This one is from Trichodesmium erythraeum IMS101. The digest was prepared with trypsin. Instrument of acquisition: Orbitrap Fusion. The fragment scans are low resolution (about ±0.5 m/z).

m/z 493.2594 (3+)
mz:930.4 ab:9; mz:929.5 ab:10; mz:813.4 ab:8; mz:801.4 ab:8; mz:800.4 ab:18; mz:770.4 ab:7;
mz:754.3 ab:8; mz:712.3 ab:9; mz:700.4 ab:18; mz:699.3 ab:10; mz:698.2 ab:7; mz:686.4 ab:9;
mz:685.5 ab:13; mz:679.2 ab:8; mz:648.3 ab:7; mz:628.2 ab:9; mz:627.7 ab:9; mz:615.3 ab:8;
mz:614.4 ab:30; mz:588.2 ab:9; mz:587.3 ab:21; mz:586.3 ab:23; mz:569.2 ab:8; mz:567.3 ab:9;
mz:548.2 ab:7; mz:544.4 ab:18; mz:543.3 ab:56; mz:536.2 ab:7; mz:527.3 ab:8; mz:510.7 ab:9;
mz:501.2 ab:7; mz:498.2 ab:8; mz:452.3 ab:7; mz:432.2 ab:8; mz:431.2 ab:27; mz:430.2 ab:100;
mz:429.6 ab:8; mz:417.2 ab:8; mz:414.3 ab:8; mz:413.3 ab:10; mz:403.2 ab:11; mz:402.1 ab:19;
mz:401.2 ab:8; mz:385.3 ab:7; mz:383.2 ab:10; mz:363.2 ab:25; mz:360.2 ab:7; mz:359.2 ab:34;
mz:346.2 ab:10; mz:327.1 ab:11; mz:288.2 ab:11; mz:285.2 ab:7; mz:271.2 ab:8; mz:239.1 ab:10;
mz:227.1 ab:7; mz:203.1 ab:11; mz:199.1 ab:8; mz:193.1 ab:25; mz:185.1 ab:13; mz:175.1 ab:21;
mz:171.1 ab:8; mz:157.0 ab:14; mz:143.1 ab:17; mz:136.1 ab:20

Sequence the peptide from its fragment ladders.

The precursor m/z of 493.2594 at charge 3+ translates to a neutral mass of 1476.756 Da.

Stepping through the y ions from the C-terminus, beginning from water plus a proton (19.018):
y1 175.1: +156.1 = R
y2 288.2: +113.1 = L/I
y3 359.2: +71.0 = A
y4 430.2: +71.0 = A
y5 543.3: +113.1 = L/I
y6 614.4: +71.1 = A
y7 685.5: +71.1 = A
y8 800.4: +114.9 = D
y9 929.5: +129.1 = E
Final y -> MH+: 548.3 = an open gap

Reading, N- to C-terminus: [548.3 Da]EDAALAALR (unresolved stretches are given as masses). Read L as L or I.

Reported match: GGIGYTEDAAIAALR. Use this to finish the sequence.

548.3 = GGIGYT (calculated 548.259)
Peptide mass: 1476.757 Da (calculated).

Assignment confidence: 99%
Annotation:
430.2 y4
543.3 y5
359.2 y3
614.4 y6
431.2 y4 iso1
175.1 y1
136.1 imm(Y)
800.4 y8
544.4 y5 iso1
685.5 y7
288.2 y2
413.3 y4-NH3
929.5 y9
801.4 y8 iso1
615.3 y6 iso1
271.2 y2-NH3
401.2 y8^2
360.2 y3 iso1
285.2 b4